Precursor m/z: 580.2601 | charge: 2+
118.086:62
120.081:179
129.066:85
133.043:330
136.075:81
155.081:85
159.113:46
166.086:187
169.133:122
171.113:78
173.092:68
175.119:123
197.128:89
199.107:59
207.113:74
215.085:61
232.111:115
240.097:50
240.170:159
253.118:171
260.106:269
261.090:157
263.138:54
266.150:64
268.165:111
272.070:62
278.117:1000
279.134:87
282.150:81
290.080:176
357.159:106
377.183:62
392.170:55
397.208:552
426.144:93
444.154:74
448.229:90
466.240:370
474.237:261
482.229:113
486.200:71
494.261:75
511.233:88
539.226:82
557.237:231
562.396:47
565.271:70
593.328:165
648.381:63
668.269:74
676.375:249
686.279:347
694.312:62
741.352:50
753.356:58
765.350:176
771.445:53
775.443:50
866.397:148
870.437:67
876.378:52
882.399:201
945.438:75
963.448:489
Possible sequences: {"EC[Carbamidomethyl]PGIEPVC[Carbamidomethyl]V": "near certain"}
Modifications: carbamidomethylation on C2 and carbamidomethylation on C9
Chemical formula: C48H78N12O17S2
Error: +0.6 ppm
Backbone bonds with an ion: 7 of 9
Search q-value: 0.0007
Specificity: one end was not made by the enzyme
Stretches of unproven order: E1-C2, P3-G4
Annotated peaks: y1 118.09, immonium C(cam) 133.04, y2-H2O 260.11, internal PGI 268.17, b2-H2O 272.07, y2 278.12, b2 290.08, internal PVC[Carbamidomethyl] 357.16, y3 377.18, internal PGIE 397.21, b4-H2O 426.14, b4 444.15, y4 474.24, internal EPVC[Carbamidomethyl] 486.20, internal PGIEP 494.26, b5-H2O 539.23, b5 557.24, internal PGIEPV 593.33, b6-H2O 668.27, b6 686.28, y8 870.44, b8 882.40

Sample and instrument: Source organism: Homo sapiens. Digestion enzyme: trypsin. The instrument was Orbitrap Fusion Lumos, and the fragmentation method was HCD.